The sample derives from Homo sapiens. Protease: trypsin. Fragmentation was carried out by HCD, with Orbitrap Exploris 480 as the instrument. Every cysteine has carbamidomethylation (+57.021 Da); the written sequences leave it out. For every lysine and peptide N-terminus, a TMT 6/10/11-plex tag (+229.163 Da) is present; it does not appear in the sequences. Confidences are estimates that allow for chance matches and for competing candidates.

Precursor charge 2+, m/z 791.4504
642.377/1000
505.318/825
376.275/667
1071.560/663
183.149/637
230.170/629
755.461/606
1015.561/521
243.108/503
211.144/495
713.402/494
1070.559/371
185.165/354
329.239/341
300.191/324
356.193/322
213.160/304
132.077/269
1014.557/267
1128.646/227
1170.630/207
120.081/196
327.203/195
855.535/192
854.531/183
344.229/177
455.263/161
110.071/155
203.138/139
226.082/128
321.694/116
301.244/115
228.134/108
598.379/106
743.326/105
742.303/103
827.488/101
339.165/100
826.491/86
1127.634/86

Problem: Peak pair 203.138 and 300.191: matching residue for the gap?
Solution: It works out to 97.053, which fits proline (P) (residue mass 97.053).

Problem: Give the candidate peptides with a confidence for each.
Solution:
  VPTADLEDVLPLA [secure]

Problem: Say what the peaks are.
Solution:
203.138  y2
230.170  whole tag
300.191  y3
301.244  a1
329.239  b1
598.379  b4
713.402  b5
826.491  b6
1070.559  b8

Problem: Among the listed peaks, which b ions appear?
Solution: b1, b4, b5, b6 and b8.